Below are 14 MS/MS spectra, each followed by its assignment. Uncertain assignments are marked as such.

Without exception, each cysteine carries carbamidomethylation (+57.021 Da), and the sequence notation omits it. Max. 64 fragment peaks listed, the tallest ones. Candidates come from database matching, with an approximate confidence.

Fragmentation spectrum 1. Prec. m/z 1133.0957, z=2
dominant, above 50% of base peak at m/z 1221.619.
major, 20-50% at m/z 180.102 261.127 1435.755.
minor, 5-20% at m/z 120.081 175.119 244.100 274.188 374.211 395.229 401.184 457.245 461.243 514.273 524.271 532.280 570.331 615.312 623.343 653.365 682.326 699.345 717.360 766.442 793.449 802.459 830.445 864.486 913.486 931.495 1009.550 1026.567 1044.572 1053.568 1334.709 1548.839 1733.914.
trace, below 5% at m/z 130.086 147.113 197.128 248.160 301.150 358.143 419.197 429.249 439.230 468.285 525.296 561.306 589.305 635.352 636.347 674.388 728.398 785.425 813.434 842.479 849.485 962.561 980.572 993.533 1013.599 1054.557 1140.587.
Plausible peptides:
1) LM[Oxidation]ISAGQLTLPMEAGLVEFTK 99%
Backbone bonds with an ion: 17 of 20
Source protein: Lysophosphatidylcholine acyltransferase 2 (LPCAT2, Q7L5N7)
Residues: 328-348
Taxon: Homo sapiens
What each peak is: y11 1221.619 | y13 1435.755 | b2 261.127 | b10-H2O 1026.567 | y4 524.271 | y12 1334.709 | b7 717.360 | b8 830.445 | y7 793.449 | b3 374.211 | b10 1044.572 | b7-CH4SO 653.365 | b9-H2O 913.486 | b9 931.495 | y5 623.343 | y14 1548.839 | y3 395.229 | b8-CH4SO 766.442 | b7-H2O 699.345 | y8 864.486 | b5 532.280 | y16 1733.914 | b5-H2O 514.273 | b4 461.243 | immonium F 120.081 | y2 248.160 | b10-CH4SO 980.572 | int M[Oxidation]ISA 419.197 | y1 147.113 | b2-CH4SO 197.128 | int PME 358.143 | y9 993.533 | b5-CH4SO 468.285 | a6 561.306 | y1-NH3 130.086 | b6 589.305

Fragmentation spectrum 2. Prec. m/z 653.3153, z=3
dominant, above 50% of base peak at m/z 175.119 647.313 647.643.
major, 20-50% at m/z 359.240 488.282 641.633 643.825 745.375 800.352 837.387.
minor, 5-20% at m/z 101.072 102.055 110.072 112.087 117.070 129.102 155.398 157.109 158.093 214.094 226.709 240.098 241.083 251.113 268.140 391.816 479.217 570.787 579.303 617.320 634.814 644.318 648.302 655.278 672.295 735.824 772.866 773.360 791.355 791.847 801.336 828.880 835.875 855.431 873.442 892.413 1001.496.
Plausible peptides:
1) QREEEERQQQEEALR 99%
Backbone bonds with an ion: 12 of 14
Source protein: GRB10-interacting GYF protein 2 (GIGYF2, Q6Y7W6)
Residues: 807-821
Taxon: Homo sapiens
What each peak is: parent-NH3^3+ 647.643 | parent-H2O^3+ 647.313 | y1 175.119 | y10^2+ 643.825 | b12^2+ 800.352 | y3 359.240 | y4 488.282 | y13^2+ 837.387 | y6 745.375 | immonium R-NH3 112.087 | b12-NH3^2+ 791.847 | b2-NH3 268.140 | y13-NH3^2+ 828.880 | immonium E 102.055 | y1-NH3 158.093 | b6 801.336 | a1 101.072 | b13^2+ 835.875 | y9^2+ 579.303 | y9-NH3^2+ 570.787 | b5 672.295 | b11^2+ 735.824 | b12-H2O^2+ 791.355 | b14^2+ 892.413 | y7 873.442 | y5 617.320 | y12^2+ 772.866 | y8 1001.496 | y10-H2O^2+ 634.814 | b7^2+ 479.217 | y7-H2O 855.431 | y1-H2O 157.109

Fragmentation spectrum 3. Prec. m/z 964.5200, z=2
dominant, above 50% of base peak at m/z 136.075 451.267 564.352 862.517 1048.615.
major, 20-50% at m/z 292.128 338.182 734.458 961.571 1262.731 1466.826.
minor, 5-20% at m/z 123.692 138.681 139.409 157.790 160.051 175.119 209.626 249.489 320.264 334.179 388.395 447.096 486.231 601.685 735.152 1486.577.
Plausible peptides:
1) GLYQGFN[Deamidated]VSVQGIIIYR 98%
Backbone bonds with an ion: 8 of 16
What each peak is: y9 1048.615 | y4 564.352 | y3 451.267 | immonium Y 136.075 | y7 862.517 | y2 338.182 | int YQ 292.128 | y6 734.458 | y1 175.119 | b3 334.179

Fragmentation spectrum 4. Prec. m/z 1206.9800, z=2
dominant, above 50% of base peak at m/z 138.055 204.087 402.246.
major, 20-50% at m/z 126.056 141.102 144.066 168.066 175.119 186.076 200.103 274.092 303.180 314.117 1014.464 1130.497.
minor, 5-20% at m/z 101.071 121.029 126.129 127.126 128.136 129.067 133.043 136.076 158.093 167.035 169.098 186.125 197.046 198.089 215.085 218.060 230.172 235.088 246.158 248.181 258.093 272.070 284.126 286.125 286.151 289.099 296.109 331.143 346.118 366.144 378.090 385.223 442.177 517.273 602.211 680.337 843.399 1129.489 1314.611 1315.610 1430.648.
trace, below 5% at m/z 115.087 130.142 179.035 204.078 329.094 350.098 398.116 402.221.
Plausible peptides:
1) CVAQCGCYDK[Acetyl]DGNYYDVGAR 80%
2) [Acetyl]-CVAQCGCYDKDGNYYDVGAR 20%
The doubt is over which residue is modified.
Source protein: Mucin-5B (MUC5B, Q9HC84)
Residues: 1214-1233
Taxon: Homo sapiens
What each peak is under the best match: y4 402.246 | y9 1014.464 | y1 175.119 | y3 303.180 | y10 iso1 1130.497 | y5 517.273 | y10 1129.489 | immonium Y 136.076 | b4-NH3 442.177 | immonium Q 101.071 | a1 133.043 | int CGC 378.090 | y7 843.399 | y1-NH3 158.093 | b3 331.143 | y6 680.337 | y3-NH3 286.151 | int QCG 346.118 | y4-NH3 385.223 | y2 246.158 | b5-NH3 602.211

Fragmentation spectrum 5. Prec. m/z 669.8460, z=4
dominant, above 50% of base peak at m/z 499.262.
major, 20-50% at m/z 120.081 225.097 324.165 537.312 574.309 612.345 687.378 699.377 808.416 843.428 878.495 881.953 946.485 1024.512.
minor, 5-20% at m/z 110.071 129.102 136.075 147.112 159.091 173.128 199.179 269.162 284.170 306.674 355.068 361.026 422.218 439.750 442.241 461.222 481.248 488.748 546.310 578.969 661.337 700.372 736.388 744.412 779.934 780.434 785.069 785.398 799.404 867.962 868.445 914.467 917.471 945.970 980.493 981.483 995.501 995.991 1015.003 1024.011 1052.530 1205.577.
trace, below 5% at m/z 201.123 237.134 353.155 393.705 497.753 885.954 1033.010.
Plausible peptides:
1) SHVHLIGYSLGAHVSGFAGSSIGGTHK 99%
Backbone bonds with an ion: 20 of 26
Source protein: Hepatic triacylglycerol lipase (LIPC, P11150)
Residues: 160-186
Taxon: Homo sapiens
What each peak is: y5 499.262 | b17^2+ 881.953 | y6 612.345 | immonium F 120.081 | y7 699.377 | b2 225.097 | y9 843.428 | b5 574.309 | b21-H2O^2+ iso1 1024.512 | b16^2+ 808.416 | b3 324.165 | y17^2+ 785.398 | immonium H 110.071 | b19^2+ 945.970 | b18^2+ 917.471 | b21-H2O^2+ 1024.011 | b20-H2O^2+ 980.493 | b4 461.222 | y21^2+ 995.501 | immonium Y 136.075 | b14^2+ 736.388 | int SL-CO 173.128 | y15^3+ 481.248 | y24^3+ 785.069 | y10 914.467 | b9-H2O^2+ 488.748 | y1 147.112 | y4 442.241 | y1-H2O 129.102 | b7 744.412 | y13 1205.577 | y2 284.170 | b16-H2O^2+ 799.404 | y6^2+ 306.674 | y9^2+ 422.218 | a5 546.310 | y8^2+ 393.705 | b21^2+ 1033.010 | int HV 237.134 | int SL 201.123 | int GGTH 353.155 | b9^2+ 497.753

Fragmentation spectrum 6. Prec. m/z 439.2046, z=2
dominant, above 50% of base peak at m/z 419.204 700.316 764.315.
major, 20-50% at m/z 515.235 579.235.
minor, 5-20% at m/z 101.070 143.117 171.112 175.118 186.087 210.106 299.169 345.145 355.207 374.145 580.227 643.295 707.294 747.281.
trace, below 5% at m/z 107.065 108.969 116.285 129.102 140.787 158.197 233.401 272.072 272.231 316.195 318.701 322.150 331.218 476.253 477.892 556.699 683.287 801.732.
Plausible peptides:
1) IGQCPM[Oxidation]R 99%
Backbone bonds with an ion: 6 of 6
Source protein: Lambda-crystallin homolog (CRYL1, Q9Y2S2)
Residues: 179-185
Taxon: Homo sapiens
What each peak is: y6 764.315 | y6-CH4SO 700.316 | y3 419.204 | y4 579.235 | y4-CH4SO 515.235 | immonium Q 101.070 | y5 707.294 | y5-CH4SO 643.295 | y3-CH4SO 355.207 | b2 171.112 | b3 299.169 | y6-NH3 747.281 | y1 175.118 | int GQ 186.087 | y6-NH3^2+ 374.145 | a2 143.117 | y2 322.150

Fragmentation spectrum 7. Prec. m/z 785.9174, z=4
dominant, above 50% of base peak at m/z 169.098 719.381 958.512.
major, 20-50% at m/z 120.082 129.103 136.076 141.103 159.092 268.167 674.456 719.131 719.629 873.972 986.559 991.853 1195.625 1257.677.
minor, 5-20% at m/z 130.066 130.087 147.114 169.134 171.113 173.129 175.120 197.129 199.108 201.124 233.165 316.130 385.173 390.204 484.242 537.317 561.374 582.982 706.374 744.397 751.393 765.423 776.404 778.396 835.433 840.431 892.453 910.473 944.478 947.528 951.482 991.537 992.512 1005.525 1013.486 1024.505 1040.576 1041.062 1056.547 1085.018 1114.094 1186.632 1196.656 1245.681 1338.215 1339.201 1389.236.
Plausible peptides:
1) APVPTGEVYFADSFDRGTLSGWILSKAKK 90%
Backbone bonds with an ion: 10 of 28
Source protein: Calnexin (CANX, P27824)
Residues: 62-90
Taxon: Homo sapiens
What each peak is: y26^3+ 958.512 | b2 169.098 | y26^4+ iso1 719.381 | immonium Y 136.076 | y26^4+ iso2 719.629 | immonium F 120.082 | immonium W 159.092 | b3 268.167 | y1-H2O 129.103 | y6 674.456 | y21^2+ 1195.625 | y26^4+ 719.131 | a2 141.103 | y1 147.114 | y20^2+ 1114.094 | int PTGE 385.173 | y27^3+ 991.537 | int PT-CO 171.113 | y19^2+ 1040.576 | y24^2+ 1338.215 | int PV 197.129 | int PTGEV 484.242 | y24^3+ 892.453 | y17^2+ 947.528 | int LS 201.124 | int LS-CO 173.129 | int PT 199.108 | b8 751.393 | y21-H2O^2+ 1186.632 | int PV-CO 169.134 | y1-NH3 130.087 | y5 561.374

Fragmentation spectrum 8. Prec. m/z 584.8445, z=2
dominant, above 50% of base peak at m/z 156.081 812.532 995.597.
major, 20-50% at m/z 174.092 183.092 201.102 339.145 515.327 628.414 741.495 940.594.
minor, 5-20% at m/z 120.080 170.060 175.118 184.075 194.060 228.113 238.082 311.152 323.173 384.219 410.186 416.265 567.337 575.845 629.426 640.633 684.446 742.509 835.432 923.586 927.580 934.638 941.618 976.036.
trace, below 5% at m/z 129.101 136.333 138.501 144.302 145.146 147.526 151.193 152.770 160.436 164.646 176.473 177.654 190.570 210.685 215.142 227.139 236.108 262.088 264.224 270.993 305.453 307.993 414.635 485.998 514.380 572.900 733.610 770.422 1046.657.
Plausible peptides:
1) [Acetyl]-WQALLVQIR 99%
Backbone bonds with an ion: 7 of 8
Source protein: Cytoplasmic dynein 1 heavy chain 1 (DYNC1H1, Q14204)
Residues: 1079-1087
Taxon: Homo sapiens
What each peak is: y7 812.532 | a1 201.102 | y8 940.594 | y5 628.414 | y6 741.495 | y4 515.327 | b2-H2O 339.145 | parent-H2O^2+ 575.845 | y1 175.118 | y3 416.265 | b3-H2O 410.186

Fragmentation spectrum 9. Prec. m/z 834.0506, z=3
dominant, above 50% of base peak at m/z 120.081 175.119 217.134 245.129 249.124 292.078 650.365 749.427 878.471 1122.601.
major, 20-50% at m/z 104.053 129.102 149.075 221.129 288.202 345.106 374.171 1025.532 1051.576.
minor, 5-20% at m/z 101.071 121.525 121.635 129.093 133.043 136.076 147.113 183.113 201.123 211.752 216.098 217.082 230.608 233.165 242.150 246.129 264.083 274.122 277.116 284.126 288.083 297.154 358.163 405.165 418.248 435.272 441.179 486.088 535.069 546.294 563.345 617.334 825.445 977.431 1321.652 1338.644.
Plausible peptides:
1) MCINSVGN[Deamidated]GDIDTPFEVSQFLR 75%
2) MCIN[Deamidated]SVGNGDIDTPFEVSQFLR 15%
The doubt is over which residue is modified.
Source protein: Translin-associated protein X (TSNAX, Q99598)
Residues: 201-222
Taxon: Homo sapiens
What each peak is under the best match: y5 650.365 | y9 1122.601 | y6 749.427 | immonium F 120.081 | y7 878.471 | y1 175.119 | b2 292.078 | int FE-CO 249.124 | int PF-CO 217.134 | int PF 245.129 | y8 1025.532 | immonium M 104.053 | int GN[Deamidated]GD 345.106 | int PFE 374.171 | y2 288.202 | int N[Deamidated]GD 288.083 | immonium C(cam) 133.043 | y11-NH3 1321.652 | y3-NH3 418.248 | immonium Q 101.071 | b3 405.165 | int DT 217.082 | int CI 274.122 | y11 1338.644 | y3 435.272 | a2 264.083 | y4-NH3 546.294 | int SQ 216.098 | int FE 277.116

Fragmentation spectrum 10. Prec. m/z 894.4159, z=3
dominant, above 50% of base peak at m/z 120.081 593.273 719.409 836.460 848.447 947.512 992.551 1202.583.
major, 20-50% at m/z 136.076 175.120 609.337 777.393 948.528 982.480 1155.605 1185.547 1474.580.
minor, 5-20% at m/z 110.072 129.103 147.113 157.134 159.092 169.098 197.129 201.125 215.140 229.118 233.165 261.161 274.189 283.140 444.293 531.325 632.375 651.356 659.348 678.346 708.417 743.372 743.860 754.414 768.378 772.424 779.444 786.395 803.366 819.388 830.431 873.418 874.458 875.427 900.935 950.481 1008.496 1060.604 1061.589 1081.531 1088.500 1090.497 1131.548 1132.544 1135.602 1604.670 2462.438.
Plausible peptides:
1) VFYTFQGGDDGDGDFIVESTSGIVR 90%
Backbone bonds with an ion: 10 of 24
Source protein: Cadherin EGF LAG seven-pass G-type receptor 2 (CELSR2, Q9HCU4)
Residues: 850-874
Taxon: Homo sapiens
What each peak is: y9 947.512 | y8 848.447 | immonium F 120.081 | y7 719.409 | immonium Y 136.076 | y1 175.120 | b14 1474.580 | y5 531.325 | y6 632.375 | y4 444.293 | y10 1060.604 | y2 274.189 | y8-H2O 830.431 | b6-H2O 768.378

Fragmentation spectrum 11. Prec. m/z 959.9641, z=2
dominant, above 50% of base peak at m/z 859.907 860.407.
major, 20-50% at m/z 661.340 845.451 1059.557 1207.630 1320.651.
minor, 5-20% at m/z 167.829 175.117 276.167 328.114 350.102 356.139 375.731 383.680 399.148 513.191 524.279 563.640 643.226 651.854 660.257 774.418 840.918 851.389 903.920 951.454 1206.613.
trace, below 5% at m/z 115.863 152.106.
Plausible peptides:
1) LSPDDANFVDAIHTFTR 99%
Backbone bonds with an ion: 10 of 16
Source protein: Hepatic triacylglycerol lipase (LIPC, P11150)
Residues: 209-225
Taxon: Homo sapiens
What each peak is: y15^2+ iso1 860.407 | y15^2+ 859.907 | y5 661.340 | y9 1059.557 | y11 1320.651 | y7 845.451 | y10 1206.613 | y6 774.418 | y15-NH3^2+ 851.389 | parent-NH3^2+ 951.454 | int PDD 328.114 | y4 524.279 | int PDDANF 660.257 | int PDDA 399.148 | int PDDAN 513.191 | y1 175.117 | y2 276.167

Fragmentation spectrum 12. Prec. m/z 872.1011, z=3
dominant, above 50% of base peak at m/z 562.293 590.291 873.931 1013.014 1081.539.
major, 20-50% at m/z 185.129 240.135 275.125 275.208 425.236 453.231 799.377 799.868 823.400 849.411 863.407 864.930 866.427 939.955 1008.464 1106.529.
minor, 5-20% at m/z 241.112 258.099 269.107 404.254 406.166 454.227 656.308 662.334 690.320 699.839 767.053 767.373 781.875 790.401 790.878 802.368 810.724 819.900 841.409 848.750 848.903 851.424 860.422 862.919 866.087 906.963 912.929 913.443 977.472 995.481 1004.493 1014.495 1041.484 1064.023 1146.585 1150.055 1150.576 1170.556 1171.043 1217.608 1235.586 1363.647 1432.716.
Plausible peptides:
1) ALMHHPDRHSGASAEVQKEEEKK 99%
Backbone bonds with an ion: 14 of 22
Source protein: DnaJ homolog subfamily C member 7 (DNAJC7, Q99615)
Residues: 405-427
Taxon: Homo sapiens
What each peak is: y18^2+ 1013.014 | y19^2+ 1081.539 | b5 590.291 | a5 562.293 | b4 453.231 | a4 425.236 | b15^2+ 799.377 | y2 275.208 | int HH 275.125 | b2 185.129 | parent-NH3^3+ 866.427 | y18-NH3^2+ 1004.493 | b17^2+ 912.929 | parent-H2O^3+ 866.087 | b13-H2O^2+ 690.320 | int MH-CO 241.112 | y16^2+ 906.963 | int MHH 406.166 | y3 404.254 | b21^2+ 1170.556 | y13 1432.716 | b7 802.368 | int MH 269.107 | y5 662.334 | b19^2+ 1041.484 | y9 1146.585 | y20^2+ 1150.055 | y21^3+ 810.724 | y15-H2O^2+ 819.900 | b16^2+ 848.903

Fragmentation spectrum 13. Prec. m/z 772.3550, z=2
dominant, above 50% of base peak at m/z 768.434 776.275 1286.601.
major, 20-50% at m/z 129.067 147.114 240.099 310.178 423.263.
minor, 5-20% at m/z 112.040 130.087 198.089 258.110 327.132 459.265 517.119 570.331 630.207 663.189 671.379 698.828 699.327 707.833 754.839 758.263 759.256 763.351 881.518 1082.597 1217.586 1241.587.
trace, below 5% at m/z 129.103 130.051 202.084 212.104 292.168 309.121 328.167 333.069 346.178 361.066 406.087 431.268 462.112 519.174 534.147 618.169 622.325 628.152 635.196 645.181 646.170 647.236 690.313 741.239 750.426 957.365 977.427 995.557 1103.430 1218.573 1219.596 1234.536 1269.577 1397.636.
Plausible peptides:
1) [Acetyl]-NTCEDIAQFLYK 90%
Backbone bonds with an ion: 5 of 11
Source protein: Cytohesin-1 (CYTH1, Q15438)
Residues: 92-103
Taxon: Homo sapiens
What each peak is: y2 310.178 | b2-H2O 240.099 | a1 129.067 | y3 423.263 | y1 147.114 | y4 570.331 | y1-NH3 130.087 | b6-NH3 758.263 | b2 258.110 | parent-H2O^2+ 763.351 | b5-NH3 645.181 | y1-H2O 129.103 | y10-NH3 1269.577 | b10 1234.536 | b8-NH3 957.365 | y2-H2O 292.168

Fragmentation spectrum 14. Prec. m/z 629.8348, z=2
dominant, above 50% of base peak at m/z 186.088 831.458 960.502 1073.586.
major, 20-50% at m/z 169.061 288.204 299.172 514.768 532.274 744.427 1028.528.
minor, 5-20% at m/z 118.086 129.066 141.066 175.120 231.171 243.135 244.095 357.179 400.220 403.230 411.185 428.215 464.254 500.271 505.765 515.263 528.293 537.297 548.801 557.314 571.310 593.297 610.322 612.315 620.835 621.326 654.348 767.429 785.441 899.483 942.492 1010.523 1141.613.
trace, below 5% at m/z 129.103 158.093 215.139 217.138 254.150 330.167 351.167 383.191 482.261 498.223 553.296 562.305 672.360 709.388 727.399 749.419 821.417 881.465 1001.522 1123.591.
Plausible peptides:
1) GQLESIVEN[Deamidated]IR 99%
Backbone bonds with an ion: 8 of 10
Source protein: ATP-dependent 6-phosphofructokinase, liver type (PFKL, P17858)
Residues: 475-485
Taxon: Homo sapiens
What each peak is: y7 831.458 | b2 186.088 | y8 960.502 | y9 1073.586 | b3 299.172 | y2 288.204 | y4 532.274 | y6 744.427 | b2-NH3 169.061 | int LE 243.135 | b4 428.215 | y9^2+ 537.297 | parent-NH3^2+ 621.326 | y3 403.230 | b4-NH3 411.185 | y8-H2O 942.492 | parent-H2O^2+ 620.835 | a4 400.220 | y9-H2O^2+ 528.293 | b6-H2O 610.322 | y1 175.120 | int LE-CO 215.139 | b7-H2O 709.388 | b7 727.399 | a2 158.093 | int LES 330.167 | b5-NH3 498.223

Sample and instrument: This sample is of Homo sapiens origin. Digestion: trypsin. Ions fragmented via HCD.